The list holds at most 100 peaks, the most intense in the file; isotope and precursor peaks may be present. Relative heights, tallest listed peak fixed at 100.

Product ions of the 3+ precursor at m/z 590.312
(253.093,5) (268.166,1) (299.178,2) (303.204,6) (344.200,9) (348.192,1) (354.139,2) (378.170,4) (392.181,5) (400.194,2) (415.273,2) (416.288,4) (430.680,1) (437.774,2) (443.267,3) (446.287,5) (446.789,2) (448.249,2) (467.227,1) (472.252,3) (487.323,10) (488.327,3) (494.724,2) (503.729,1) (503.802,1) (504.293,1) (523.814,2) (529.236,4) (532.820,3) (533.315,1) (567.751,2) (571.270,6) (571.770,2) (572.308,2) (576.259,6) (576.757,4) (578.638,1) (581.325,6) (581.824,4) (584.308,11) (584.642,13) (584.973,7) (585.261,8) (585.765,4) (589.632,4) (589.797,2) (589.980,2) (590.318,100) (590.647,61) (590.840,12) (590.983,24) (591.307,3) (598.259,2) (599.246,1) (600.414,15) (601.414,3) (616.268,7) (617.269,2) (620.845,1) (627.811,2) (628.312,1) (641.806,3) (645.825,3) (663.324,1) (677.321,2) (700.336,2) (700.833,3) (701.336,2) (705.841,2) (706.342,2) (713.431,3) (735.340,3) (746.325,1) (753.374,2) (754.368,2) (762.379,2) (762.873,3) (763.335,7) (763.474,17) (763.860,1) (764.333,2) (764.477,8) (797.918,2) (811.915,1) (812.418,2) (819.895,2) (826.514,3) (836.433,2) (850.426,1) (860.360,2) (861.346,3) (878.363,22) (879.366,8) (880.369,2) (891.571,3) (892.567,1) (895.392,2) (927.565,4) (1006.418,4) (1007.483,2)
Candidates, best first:
1. QRDESFDKYIALGVK	99%
Chemical formula: C79H125N21O25; Calculated mass: 1767.9155 Da; Share of listed intensity explained: 40%; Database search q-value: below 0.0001; Source protein: Restriction/modification enzyme (MXAN_1808, Q1DBB9); Species: Myxococcus xanthus; Order not fixed by the main ion series: Q1-D3
Ions assigned: {"878.363": "b7", "763.474": "y7", "600.414": "y6", "584.642": "precursor-17(3+)", "584.308": "precursor-18(3+)", "487.323": "y5", "585.261": "b9(2+)", "879.366": "b7 iso1", "764.477": "y7 iso1", "584.973": "precursor-17(3+) iso1", "763.335": "b6", "616.268": "b5", "576.259": "b9-18(2+)", "303.204": "y3", "446.287": "y8(2+)", "529.236": "b4", "576.757": "b9-18(2+) iso1", "585.765": "b9(2+) iso1", "416.288": "y4", "601.414": "y6 iso1", "735.340": "a6", "891.571": "y8", "861.346": "b7-17", "488.327": "y5 iso1", "641.806": "b10(2+)", "598.259": "b5-18", "764.333": "b6 iso1", "677.321": "b11(2+)", "494.724": "b8-18(2+)", "446.789": "y8(2+) iso1", "762.379": "b13(2+)", "400.194": "b3", "617.269": "b5 iso1", "753.374": "b13-18(2+)", "860.360": "b7-18", "437.774": "y8-17(2+)", "812.418": "y14-17(2+)", "880.369": "b7 iso2", "620.845": "y11(2+)", "503.802": "y9(2+)", "746.325": "b6-17", "892.567": "y8 iso1", "430.680": "b7-18(2+)", "811.915": "b14(2+)", "599.246": "b5-17", "348.192": "YIA internal", "503.729": "b8(2+)"}

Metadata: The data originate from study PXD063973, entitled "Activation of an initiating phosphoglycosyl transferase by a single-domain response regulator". organism=Myxococcus xanthus DK 1622. Recorded for this sample: strain: DK1622 background; material: cells. Enzymatic digestion was performed using trypsin. Spectra were acquired by HCD fragmentation; the instrument was Orbitrap Exploris 480.